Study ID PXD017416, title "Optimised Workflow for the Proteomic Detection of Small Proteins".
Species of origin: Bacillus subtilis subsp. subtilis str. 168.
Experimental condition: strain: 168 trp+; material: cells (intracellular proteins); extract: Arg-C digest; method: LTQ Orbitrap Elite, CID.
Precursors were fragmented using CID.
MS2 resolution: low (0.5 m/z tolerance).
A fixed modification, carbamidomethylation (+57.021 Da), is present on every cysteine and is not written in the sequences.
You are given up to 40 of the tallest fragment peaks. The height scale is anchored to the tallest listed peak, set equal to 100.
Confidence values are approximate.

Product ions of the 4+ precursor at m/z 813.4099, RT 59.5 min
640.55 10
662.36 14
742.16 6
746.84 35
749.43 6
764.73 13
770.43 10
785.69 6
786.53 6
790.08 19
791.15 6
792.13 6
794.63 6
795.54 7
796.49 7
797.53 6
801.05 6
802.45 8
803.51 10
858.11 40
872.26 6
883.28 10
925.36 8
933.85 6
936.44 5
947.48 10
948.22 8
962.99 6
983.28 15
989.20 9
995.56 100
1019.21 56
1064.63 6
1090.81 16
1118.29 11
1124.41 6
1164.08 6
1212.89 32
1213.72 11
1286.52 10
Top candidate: [+26.0157]-VAAPDTVFPFSQAESVWLPNHKDVLETAR
Match probability: 0.50
Not ruled out: none of these 0.50
Measured neutral mass: 3249.610 Da
Annotation:
803.51 → y7
640.55 → y11(2+)
790.08 → y13(2+)
883.28 → y15(2+)
947.48 → y16(2+)
983.28 → y17(2+)
1090.81 → y19(2+)
1164.08 → y20(2+)
1212.89 → y21(2+)
858.11 → y22(3+)
995.56 → y26(3+)
1019.21 → y27(3+)
662.36 → b7-18
1286.52 → b12 or y22(2+)